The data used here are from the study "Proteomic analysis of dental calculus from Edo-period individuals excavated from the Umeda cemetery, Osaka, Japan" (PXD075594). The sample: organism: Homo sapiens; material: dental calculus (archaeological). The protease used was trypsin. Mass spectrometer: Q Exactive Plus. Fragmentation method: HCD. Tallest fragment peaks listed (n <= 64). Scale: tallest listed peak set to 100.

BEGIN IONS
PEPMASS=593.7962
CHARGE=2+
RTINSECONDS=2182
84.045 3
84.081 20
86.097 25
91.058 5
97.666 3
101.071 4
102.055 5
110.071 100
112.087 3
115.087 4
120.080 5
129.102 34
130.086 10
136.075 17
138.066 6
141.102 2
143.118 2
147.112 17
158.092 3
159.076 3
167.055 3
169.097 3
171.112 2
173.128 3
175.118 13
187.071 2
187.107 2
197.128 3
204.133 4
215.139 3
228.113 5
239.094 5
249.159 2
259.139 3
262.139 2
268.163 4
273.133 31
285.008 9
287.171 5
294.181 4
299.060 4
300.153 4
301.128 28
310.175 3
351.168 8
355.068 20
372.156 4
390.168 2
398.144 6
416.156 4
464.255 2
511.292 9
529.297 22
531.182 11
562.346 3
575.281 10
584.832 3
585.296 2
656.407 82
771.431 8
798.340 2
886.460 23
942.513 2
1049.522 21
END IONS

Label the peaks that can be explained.
Imm-H (110.071), y6 (656.407), a2 (273.133), b2 (301.128), Imm-L/I (86.097), y8 (886.460), y9 (1049.522), Imm-Y (136.075), y1 (175.118), b4 (531.182), y7 (771.431), b3-H2O (398.144), int PAV (268.163), b3 (416.156), Imm-R-NH3 (112.087), y1-NH3 (158.092), int IT (215.139), int IT-H2O (197.128), y2-NH3 (259.139), int PA (169.097), int AV (171.112), b7 (798.340), int PA-CO (141.102), int AV-CO (143.118)

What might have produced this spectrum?
#1 HYN[Deamidated]DPAVITR - confident

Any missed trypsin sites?
No missed cleavages.

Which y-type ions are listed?
y1, y6, y7, y8 and y9.